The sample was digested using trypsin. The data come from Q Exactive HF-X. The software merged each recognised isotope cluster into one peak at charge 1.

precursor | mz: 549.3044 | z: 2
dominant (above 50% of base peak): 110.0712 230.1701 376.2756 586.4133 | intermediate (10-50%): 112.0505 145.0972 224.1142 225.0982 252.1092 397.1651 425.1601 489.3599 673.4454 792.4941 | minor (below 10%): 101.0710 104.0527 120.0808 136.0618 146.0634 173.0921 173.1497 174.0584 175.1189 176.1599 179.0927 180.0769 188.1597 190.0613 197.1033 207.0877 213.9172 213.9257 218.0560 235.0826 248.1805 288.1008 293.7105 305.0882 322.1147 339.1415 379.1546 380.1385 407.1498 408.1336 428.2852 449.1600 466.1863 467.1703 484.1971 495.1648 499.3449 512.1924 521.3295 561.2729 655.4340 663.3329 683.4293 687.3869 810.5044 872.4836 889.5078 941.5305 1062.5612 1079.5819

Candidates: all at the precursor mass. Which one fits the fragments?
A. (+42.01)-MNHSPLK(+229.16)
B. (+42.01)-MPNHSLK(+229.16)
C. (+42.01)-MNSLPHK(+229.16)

A, i.e. (+42.01)-MNHSPLK(+229.16). A count of matched b and y ions gives 9 for A, 3 for B and 4 for C.

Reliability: 0.99
What each peak is: 104.05 -> M immonium, 110.07 -> H immonium, 146.06 -> a1, 174.06 -> b1, 197.10 -> internal HS-28, 207.09 -> internal HS-18, 224.11 -> internal NH-28, 225.10 -> internal HS, 230.17 -> intact tag, 252.11 -> internal NH, 288.10 -> b2, 339.14 -> internal NHS, 376.28 -> y1, 397.17 -> a3, 407.15 -> b3-18, 408.13 -> b3-17, 425.16 -> b3, 484.20 -> a4, 489.36 -> y2, 495.16 -> b4-17, 512.19 -> b4, 586.41 -> y3, 655.43 -> y4-18, 673.45 -> y4, 792.49 -> y5-18, 810.50 -> y5